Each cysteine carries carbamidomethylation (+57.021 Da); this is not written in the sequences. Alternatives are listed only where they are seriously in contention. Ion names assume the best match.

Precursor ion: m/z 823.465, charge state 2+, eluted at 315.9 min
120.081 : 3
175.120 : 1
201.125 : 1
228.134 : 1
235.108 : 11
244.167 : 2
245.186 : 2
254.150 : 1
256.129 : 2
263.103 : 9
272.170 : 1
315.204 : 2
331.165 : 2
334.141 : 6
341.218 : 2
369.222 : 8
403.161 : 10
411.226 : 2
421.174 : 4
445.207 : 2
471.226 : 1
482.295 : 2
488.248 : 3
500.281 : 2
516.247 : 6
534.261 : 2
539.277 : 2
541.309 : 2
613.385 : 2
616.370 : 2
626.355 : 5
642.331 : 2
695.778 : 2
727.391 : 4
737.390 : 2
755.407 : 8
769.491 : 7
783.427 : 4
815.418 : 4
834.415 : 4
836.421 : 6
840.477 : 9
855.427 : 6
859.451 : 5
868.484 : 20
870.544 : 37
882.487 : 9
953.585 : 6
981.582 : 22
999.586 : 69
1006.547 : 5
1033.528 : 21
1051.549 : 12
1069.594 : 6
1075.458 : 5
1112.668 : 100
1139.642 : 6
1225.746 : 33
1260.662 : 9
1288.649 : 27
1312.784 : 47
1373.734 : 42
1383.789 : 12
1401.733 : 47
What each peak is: 245.186 = y2 +LI, 613.385 = y6, 769.491 = y7 +R, 870.544 = y8 +T, 999.586 = y9 +E, 1112.668 = y10 +L, 1225.746 = y11 +L, 1312.784 = y12 +S, 263.103 = b2 +DF, 334.141 = b3 +A, 421.174 = b4 +S, 534.261 = b5 +L, 1033.528 = b9, 1288.649 = b12 +PSA, 1401.733 = b13 +L, 981.582 = y9-H2O, 403.161 = b4-H2O, 516.247 = b5-H2O, 235.108 = a2, 1260.662 = a12, 201.125 = internal SL, 256.129 = internal PSA, 482.295 = internal PSALL, 500.281 = internal LETR, 120.081 = imm F
Proposed peptide: DFASLLETRPSALLI, very strong
Formula: C75H124N18O23
Theoretical neutral mass: 1644.9087 Da
Cleavages seen: 10 of 14
Protein match: Dihydrolipoamide acetyltransferase component of pyruvate dehydrogenase complex (BN1205_000210, V4ZM53)
Position in protein: 915-929

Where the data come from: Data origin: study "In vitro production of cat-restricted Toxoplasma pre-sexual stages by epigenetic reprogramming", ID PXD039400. Species listed for the study: Homo sapiens and Toxoplasma gondii RH. The sample: strain: RH AP2XII-1 mAID / AP2XI-2 mAID; material: infected human foreskin fibroblast cells; genotype: AP2XII-1 and AP2XI-2 conditional double knockdown (auxin-inducible degron); treatment: indole-3-acetic acid (AP2 depletion); time: 48 h; medium: DMEM with 10% fetal bovine serum. The proteins were cleaved with trypsin. Mass spectrometer used: Q Exactive HF.